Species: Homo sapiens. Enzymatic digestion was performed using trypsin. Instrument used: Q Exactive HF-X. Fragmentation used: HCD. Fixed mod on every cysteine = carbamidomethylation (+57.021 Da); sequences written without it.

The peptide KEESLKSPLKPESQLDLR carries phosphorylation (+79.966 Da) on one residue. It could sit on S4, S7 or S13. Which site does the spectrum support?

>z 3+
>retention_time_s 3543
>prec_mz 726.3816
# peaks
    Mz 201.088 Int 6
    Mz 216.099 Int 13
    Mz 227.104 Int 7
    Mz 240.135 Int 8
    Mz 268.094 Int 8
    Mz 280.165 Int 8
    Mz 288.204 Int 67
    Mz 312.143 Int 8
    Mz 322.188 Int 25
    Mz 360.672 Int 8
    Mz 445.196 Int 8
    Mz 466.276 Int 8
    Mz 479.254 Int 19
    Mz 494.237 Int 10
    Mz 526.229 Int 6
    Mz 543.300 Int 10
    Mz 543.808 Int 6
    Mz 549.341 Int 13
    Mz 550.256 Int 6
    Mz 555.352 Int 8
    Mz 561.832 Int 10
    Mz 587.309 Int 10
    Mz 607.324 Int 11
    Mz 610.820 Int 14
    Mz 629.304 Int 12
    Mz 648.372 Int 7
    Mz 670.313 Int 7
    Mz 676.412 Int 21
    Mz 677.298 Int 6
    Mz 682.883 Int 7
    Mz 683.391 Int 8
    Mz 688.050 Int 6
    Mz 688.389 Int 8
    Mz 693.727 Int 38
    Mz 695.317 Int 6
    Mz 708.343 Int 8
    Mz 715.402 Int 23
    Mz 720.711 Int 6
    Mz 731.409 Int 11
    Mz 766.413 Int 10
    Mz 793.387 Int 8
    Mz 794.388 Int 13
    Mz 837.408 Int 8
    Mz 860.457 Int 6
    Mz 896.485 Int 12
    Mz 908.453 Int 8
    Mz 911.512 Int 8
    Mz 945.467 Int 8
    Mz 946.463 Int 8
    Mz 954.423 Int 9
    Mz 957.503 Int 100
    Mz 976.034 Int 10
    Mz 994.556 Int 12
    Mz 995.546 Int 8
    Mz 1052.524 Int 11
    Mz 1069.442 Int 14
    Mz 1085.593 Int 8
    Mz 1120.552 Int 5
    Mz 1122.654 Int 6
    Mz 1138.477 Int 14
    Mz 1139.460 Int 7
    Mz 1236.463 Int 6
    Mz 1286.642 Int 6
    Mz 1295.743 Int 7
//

b5+ at 587.309 and b6+ at 715.402 will fit S7 but will not fit S4. The signal assigned to y8++ at 479.254, b10++ at 610.820 and y8+ at 957.503 is compatible with S7 and not with S13. With the modification at S7, the peptide reads KEESLKS[Phospho]PLKPESQLDLR.

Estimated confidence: 99%
Matched peaks:
- y2+, 288.204
- y6+, 731.409
- y7+, 860.457
- y8+, 957.503
- y8++, 479.254
- y9+, 1085.593
- y9++, 543.300
- y11+, 1295.743
- y11++, 648.372
- b5+, 587.309
- b6+, 715.402
- b10++, 610.820
- b16++, 945.467
- y12-H3PO4++, 682.883
- y16-H3PO4++, 911.512
- y17-H3PO4++, 976.034
- b2-H2O+, 240.135
- b9-H3PO4+, 994.556
- b10-H3PO4+, 1122.654
- b10-H3PO4++, 561.832
- b16-H3PO4++, 896.485
- precursor-H3PO4+++, 693.727
- precursor-NH3+++, 720.711
- int SQ, 216.099
- int PE, 227.104
- y12-H3PO4++ 13C, 683.391